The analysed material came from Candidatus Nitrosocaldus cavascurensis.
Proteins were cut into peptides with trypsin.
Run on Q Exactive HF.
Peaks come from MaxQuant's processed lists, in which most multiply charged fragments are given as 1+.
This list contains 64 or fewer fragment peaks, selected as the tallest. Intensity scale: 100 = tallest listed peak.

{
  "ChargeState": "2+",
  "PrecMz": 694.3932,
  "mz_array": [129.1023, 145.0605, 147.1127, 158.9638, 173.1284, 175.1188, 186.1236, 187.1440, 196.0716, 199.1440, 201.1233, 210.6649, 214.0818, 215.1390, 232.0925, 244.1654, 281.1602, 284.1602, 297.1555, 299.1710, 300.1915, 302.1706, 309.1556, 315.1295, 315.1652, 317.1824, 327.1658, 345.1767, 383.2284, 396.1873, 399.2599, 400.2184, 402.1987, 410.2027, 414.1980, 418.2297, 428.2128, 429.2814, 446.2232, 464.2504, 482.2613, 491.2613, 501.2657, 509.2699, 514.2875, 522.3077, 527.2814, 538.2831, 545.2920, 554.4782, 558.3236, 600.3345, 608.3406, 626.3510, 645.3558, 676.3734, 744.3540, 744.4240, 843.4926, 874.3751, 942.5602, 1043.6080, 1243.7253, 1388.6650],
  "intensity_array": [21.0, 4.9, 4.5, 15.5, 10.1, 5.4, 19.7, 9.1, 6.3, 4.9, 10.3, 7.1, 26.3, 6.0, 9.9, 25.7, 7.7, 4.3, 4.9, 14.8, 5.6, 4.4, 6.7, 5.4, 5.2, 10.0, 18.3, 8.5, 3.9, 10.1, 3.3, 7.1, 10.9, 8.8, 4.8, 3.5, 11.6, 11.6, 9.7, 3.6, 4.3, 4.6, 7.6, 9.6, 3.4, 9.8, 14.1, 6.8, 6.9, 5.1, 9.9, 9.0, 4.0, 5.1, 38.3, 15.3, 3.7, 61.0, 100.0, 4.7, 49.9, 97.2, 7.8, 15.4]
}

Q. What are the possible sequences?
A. GSSITVVVSEGKPK
Reliability: near certain, 99%
Runners-up: nothing close

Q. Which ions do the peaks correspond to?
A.
y(1)-18 129.10
b(2) 145.06
y(1) 147.11
int(SI-28) 173.13
int(GK) 186.12
int(IT-28) 187.14
int(VV) 199.14
int(SI) 201.12
b(3)-18 214.08
int(IT) 215.14
b(3) 232.09
y(2) 244.17
int(SIT-18) 284.16
int(EGK-18) 297.16
int(TVV) 300.19
int(SIT) 302.17
int(EGK) 315.17
a(4) 317.18
b(4)-18 327.17
b(4) 345.18
int(TVVV) 399.26
int(SEGK) 402.20
a(5) 418.23
b(5)-18 428.21
y(4) 429.28
b(5) 446.22
y(10)^2+ 522.31
b(6)-18 527.28
b(6) 545.29
y(5) 558.32
b(7)-18 626.35
y(6) 645.36
y(7) 744.42
y(8) 843.49
y(9) 942.56
y(10) 1043.61
y(12) 1243.73